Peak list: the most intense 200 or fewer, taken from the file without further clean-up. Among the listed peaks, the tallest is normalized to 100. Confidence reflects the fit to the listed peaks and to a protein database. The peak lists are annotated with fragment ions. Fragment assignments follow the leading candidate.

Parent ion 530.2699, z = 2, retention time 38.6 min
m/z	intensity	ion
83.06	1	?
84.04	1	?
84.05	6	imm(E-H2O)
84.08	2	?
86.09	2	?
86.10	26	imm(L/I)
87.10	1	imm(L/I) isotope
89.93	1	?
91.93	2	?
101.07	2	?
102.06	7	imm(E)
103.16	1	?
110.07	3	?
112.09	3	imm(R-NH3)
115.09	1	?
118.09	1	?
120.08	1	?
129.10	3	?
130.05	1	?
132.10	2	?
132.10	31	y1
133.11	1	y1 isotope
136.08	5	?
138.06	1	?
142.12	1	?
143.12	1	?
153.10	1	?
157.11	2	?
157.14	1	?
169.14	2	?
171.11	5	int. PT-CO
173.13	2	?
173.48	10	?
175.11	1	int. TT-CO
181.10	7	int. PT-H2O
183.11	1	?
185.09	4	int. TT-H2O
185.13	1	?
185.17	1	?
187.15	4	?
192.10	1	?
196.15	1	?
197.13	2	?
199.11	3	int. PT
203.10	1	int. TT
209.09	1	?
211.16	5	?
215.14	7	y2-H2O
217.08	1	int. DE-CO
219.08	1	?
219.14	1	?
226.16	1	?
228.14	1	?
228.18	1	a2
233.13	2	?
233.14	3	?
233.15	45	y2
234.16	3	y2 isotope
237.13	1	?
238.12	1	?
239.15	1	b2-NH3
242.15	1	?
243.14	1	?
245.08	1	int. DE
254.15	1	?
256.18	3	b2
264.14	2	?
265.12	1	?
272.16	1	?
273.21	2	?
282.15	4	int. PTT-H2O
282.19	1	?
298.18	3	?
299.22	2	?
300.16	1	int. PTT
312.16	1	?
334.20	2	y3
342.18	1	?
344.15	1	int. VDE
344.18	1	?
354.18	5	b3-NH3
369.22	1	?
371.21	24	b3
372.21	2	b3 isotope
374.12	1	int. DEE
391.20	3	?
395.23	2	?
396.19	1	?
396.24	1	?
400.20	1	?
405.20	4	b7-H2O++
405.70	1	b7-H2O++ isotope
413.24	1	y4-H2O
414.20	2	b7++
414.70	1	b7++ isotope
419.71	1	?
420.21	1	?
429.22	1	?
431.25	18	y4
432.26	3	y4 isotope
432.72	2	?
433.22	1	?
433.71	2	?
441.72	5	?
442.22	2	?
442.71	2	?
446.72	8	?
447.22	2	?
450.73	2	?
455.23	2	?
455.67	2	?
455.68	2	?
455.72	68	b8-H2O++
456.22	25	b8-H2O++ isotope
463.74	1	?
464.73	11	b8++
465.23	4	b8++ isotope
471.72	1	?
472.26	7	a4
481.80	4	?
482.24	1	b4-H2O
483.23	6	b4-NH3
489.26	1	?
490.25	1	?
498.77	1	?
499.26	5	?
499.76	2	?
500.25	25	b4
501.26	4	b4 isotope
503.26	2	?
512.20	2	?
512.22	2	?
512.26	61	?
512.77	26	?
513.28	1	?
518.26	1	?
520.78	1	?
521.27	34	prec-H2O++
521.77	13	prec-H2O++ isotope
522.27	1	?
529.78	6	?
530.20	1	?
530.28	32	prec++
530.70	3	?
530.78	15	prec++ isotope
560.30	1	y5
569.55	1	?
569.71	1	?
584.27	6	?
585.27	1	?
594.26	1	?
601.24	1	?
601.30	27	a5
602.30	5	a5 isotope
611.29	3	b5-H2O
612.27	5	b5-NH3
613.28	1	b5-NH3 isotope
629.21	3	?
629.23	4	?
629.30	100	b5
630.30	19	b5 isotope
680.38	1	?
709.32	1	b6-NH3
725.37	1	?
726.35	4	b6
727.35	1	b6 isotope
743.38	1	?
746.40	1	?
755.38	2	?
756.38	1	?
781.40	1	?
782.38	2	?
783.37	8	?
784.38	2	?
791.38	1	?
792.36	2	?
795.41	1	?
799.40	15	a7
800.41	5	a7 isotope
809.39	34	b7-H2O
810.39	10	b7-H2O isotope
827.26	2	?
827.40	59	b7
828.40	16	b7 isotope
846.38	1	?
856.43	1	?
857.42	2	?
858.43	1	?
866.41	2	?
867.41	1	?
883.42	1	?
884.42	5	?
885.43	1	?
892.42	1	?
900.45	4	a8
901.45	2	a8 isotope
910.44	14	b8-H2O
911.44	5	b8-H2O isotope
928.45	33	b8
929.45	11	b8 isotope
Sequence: RVDEEPTTL
Conf.: confident, 99%
PTMs: none
Elemental formula: C44H74N12O18
Monoisotopic mass: 1058.5244 Da
Error: +0.8 ppm
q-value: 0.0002
Observed mass: 1058.525 Da
Stretches of unproven order: R1-V2

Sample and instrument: The sample analysed here came from Homo sapiens. Recorded for this sample: run type: fraction series; strain: SK-N-MC expressing HLA-A*02:01; material: cells; health: Ewing sarcoma; treatment: interferon gamma; dose: 100 IU/mL; time: 24 h; extract: HLA class I peptides (bb7.2 immunoprecipitation); fraction: 3. Proteolytic digestion was not part of the sample preparation. Spectra from Orbitrap Fusion, fragmentation method HCD.